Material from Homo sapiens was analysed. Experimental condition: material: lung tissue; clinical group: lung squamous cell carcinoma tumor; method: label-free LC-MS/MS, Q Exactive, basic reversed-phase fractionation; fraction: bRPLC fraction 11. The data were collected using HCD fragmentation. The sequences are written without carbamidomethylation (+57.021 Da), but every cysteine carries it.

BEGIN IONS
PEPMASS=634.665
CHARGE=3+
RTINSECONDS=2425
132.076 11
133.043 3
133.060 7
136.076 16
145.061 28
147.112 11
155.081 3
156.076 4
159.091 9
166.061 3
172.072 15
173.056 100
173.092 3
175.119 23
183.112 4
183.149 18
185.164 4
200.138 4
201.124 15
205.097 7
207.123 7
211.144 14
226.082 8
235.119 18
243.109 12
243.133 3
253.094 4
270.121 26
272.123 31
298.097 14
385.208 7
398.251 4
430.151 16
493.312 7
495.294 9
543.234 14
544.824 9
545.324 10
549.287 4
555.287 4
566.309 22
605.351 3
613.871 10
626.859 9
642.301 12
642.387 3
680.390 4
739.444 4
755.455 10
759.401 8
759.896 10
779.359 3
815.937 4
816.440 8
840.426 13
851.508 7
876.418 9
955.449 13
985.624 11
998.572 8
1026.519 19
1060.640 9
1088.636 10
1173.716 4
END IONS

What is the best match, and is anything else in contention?
(carb)-EVLAGRPLFPHVLCHN (0.99)

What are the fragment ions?
b1 = 173.056 | b2 = 272.123 | a1 = 145.061 | y2 = 270.121 | y3 = 430.151 | y4 = 543.234 | y5 = 642.301 | y7 = 876.418 | y13 2+ = 759.401 | b3 = 385.208 | y1 = 133.060 | internal LAGR = 398.251 | y2-NH3 = 253.094 | y14 2+ = 815.937 | b12 2+ = 680.390 | Imm-C(cam) = 133.043 | y6 = 779.359